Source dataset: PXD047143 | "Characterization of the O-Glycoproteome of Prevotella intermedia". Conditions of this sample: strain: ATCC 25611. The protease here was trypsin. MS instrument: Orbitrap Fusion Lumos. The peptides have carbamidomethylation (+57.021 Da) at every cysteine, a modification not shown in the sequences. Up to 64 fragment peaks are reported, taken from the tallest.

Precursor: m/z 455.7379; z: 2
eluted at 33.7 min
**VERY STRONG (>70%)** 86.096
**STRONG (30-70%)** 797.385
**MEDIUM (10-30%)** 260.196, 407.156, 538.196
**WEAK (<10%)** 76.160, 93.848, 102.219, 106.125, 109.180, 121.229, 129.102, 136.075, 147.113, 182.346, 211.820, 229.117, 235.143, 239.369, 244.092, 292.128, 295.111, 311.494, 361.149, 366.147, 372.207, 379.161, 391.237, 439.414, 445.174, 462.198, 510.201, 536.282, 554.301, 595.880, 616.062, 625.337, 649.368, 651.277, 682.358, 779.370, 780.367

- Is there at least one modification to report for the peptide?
  Yes, it is modified: deamidation on N2.

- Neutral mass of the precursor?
  Result 909.461 Da; calc: (m/z − 1.00728) × 2.

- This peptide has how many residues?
  8 residues in total.

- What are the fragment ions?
  86.096 -> immonium L/I, 129.102 -> y1-H2O, 136.075 -> immonium Y, 147.113 -> y1, 229.117 -> b2, 244.092 -> int(N[Deamidated]GA), 260.196 -> y2, 292.128 -> int(GAY), 295.111 -> int(YM), 366.147 -> int(AYM), 391.237 -> y3, 407.156 -> int(N[Deamidated]GAY), 554.301 -> y4, 625.337 -> y5, 651.277 -> b6, 682.358 -> y6, 797.385 -> y7

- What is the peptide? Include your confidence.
  IN[Deamidated]GAYMLK
Confidence: very strong

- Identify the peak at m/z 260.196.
  The ion y2 gives the peak at m/z 260.196; it corresponds to the last 2 residues (LK), charge 1+.

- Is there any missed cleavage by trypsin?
  There are none.

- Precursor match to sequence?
  Compared with the calculated m/z (455.7388), the error amounts to -1.9 ppm.